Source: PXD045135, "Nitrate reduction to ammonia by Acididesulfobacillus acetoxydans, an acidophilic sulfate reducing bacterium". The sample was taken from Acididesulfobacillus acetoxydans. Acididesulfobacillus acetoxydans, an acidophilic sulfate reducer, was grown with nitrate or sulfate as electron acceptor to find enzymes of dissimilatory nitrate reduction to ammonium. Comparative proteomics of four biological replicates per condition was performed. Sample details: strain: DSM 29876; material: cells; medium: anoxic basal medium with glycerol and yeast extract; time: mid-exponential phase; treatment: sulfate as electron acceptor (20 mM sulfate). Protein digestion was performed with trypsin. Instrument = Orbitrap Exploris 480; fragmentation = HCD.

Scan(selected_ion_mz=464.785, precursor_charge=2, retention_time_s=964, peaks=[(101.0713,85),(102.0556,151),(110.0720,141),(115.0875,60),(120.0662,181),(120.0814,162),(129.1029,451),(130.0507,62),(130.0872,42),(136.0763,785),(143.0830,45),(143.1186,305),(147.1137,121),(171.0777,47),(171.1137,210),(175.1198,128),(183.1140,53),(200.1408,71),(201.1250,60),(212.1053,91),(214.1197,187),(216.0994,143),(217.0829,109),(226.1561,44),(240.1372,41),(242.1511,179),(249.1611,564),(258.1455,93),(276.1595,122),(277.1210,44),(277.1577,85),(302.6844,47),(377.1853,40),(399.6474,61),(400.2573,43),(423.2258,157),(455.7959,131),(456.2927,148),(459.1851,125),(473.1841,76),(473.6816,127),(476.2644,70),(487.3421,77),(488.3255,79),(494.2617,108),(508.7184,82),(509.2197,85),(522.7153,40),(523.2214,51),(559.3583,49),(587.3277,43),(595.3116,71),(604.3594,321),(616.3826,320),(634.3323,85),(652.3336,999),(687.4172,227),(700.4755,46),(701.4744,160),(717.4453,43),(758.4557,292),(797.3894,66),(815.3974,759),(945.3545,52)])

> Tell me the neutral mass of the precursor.
The calculation (m/z − 1.00728) × 2 returns 927.555 Da.

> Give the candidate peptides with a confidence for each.
GLAAGATLVR
How sure: 0.99

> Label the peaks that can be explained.
ion	m/z
y1	175.1198
y4	488.3255
y5	559.3583
y6	616.3826
y7	687.4172
y8	758.4557
b2	171.1137
b3	242.1511
a2	143.1186
Looks chimeric with: IYGTAFEK, 2+, precursor 464.75. Ions: y1 147.1137, b2 277.1577, y3 423.2258, y4 494.2617, y5 595.3116, y6 652.3336, y7 815.3974